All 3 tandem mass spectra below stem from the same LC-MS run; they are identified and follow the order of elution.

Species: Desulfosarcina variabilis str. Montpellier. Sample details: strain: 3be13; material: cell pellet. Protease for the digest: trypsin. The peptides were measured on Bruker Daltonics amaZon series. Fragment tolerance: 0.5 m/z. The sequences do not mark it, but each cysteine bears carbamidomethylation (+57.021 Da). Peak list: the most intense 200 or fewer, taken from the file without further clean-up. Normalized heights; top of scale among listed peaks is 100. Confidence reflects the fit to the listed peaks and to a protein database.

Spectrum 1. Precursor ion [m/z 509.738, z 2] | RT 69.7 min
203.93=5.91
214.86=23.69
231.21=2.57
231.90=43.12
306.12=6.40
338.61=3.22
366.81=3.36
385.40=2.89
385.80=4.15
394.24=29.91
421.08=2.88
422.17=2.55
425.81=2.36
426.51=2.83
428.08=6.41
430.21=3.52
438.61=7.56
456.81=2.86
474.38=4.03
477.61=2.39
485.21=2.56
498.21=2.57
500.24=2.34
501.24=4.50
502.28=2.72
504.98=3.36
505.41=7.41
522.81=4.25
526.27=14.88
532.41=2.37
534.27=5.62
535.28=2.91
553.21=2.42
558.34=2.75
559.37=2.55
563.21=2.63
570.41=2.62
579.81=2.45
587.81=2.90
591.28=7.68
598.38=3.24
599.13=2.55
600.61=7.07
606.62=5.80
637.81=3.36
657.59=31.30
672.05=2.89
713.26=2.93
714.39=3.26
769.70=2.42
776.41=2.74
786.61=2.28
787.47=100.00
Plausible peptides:
#1 ACPVGIDMR (confidence 0.99)
PTMs: only the fixed ones | Elemental formula: C41H71N13O13S2 | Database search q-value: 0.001 | Order not shown by the fragments: A1-C2, P3-V4, M8-R9
Fragment ions:
787.47 y(7)+
231.90 b(2)+
394.24 y(7)++
591.28 y(5)+
428.08 b(4)+
306.12 y(2)+
534.27 y(4)+
598.38 b(6)+
713.26 b(7)+
421.08 y(3)+
485.21 b(5)+

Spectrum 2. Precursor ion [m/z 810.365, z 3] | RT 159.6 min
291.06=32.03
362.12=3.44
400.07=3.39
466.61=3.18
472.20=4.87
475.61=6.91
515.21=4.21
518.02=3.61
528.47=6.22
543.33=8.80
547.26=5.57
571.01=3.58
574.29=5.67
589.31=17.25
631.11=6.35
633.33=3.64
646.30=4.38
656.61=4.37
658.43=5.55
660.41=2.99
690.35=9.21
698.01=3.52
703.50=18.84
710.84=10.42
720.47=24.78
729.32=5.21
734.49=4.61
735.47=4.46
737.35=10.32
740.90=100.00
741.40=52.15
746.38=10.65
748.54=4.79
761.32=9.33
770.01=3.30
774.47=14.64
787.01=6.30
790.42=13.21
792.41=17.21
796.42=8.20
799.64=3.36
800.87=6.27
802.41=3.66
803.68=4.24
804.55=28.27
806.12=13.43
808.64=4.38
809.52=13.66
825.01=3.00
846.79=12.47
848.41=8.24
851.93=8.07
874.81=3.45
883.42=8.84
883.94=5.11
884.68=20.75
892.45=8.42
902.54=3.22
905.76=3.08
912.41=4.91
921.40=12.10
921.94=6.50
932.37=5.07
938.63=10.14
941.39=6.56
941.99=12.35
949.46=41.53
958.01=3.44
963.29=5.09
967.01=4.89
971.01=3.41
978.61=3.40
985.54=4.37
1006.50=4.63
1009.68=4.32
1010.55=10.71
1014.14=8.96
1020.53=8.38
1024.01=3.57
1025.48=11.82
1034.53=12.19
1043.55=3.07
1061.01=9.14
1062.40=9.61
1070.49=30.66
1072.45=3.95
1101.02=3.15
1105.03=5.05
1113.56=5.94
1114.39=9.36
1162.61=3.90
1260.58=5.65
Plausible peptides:
#1 TNCKECGVPTCLAFAMNLASGK (confidence 0.99)
PTMs: only the fixed ones | Elemental formula: C100H165N29O33S4 | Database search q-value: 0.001 | Order not shown by the fragments: T1-E5, C6-G7, P9-L12, F14-A15, N17-L18, G21-K22
Fragment ions:
740.90 y(14)++
949.46 b(8)+
291.06 y(3)+
804.55 precursor-H2O+++
720.47 y(7)+
703.50 y(7)-NH3+
589.31 y(6)+
774.47 y(8)-NH3+
790.42 y(15)++
1034.53 b(18)++
1025.48 b(18)-H2O++
746.38 b(13)++
710.84 b(12)++
737.35 b(13)-H2O++
938.63 y(9)+
1061.01 b(19)-H2O++
1113.56 b(20)++
1009.68 y(10)+
633.33 b(5)+
362.12 y(4)+

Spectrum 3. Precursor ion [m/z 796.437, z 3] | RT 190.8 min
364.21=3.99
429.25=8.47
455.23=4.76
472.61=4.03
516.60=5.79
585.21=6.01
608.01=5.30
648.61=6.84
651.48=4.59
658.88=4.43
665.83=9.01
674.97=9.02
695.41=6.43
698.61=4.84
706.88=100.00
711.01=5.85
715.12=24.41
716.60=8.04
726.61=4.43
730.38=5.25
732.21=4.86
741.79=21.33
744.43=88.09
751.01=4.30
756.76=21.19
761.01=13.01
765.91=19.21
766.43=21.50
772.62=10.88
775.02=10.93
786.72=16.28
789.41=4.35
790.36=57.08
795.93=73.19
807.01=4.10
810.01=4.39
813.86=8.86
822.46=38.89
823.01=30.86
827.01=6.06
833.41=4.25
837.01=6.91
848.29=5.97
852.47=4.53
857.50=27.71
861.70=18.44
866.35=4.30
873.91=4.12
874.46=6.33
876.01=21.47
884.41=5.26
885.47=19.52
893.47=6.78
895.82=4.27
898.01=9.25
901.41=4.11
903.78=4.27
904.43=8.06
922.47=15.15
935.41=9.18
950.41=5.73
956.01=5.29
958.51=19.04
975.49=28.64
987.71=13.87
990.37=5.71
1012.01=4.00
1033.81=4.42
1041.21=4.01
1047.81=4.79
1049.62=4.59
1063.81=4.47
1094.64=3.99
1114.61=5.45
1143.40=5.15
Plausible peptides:
#1 AYIDKGDLVPDEITIPMILDR (confidence 0.90)
PTMs: none | Elemental formula: C107H175N25O34S | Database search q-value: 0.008 | Order not shown by the fragments: A1-V9, P10-I13, P16-L19, D20-R21
Fragment ions:
706.88 y(12)++
744.43 y(6)+
790.36 precursor-H2O+++
822.46 b(15)++
975.49 b(9)+
857.50 y(7)+
756.76 y(13)++ or b(14)-H2O++
765.91 b(14)++
958.51 y(8)+
813.86 b(15)-NH3++ or b(15)-H2O++
429.25 y(7)++
1049.62 b(19)++